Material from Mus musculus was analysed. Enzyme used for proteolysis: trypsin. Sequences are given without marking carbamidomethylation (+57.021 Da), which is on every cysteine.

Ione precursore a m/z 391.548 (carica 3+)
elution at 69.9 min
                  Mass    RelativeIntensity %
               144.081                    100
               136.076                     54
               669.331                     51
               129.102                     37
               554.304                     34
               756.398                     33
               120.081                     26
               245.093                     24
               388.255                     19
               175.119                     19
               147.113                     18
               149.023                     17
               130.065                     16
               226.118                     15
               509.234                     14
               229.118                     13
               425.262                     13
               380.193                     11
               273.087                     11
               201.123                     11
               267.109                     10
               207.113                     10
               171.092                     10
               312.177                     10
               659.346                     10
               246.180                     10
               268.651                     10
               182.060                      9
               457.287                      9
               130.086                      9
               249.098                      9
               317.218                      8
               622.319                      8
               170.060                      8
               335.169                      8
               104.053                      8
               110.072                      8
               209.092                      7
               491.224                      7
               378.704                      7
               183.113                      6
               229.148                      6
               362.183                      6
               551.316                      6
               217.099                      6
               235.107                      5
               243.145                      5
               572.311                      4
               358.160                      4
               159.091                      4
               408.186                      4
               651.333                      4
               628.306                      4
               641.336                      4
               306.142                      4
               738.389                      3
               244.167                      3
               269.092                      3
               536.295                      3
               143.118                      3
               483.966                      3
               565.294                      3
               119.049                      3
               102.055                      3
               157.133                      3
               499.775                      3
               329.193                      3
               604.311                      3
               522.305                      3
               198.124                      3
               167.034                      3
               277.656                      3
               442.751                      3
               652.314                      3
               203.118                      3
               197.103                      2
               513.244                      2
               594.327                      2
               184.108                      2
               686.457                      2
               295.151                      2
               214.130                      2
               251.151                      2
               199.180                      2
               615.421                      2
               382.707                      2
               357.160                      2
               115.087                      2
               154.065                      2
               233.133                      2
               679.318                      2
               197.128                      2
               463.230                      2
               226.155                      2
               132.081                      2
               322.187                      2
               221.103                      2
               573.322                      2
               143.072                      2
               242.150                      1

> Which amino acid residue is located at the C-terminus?
Lysine, K.

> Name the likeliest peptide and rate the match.
EHLELYAAVK (secure, 99%)

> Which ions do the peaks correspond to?
147.11,y1 +K
246.18,y2 +V
317.22,y3 +A
388.26,y4 +A
551.32,y5 +Y
267.11,b2 +EH
380.19,b3 +L
509.23,b4 +E
622.32,b5 +L
129.10,y1-18
130.09,y1-17
249.10,b2-18
362.18,b3-18
491.22,b4-18
604.31,b5-18
102.06,a1
594.33,a5
242.15,int. AAV
306.14,int. YAA
110.07,H immonium
136.08,Y immonium

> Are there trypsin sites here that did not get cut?
No missed cleavages.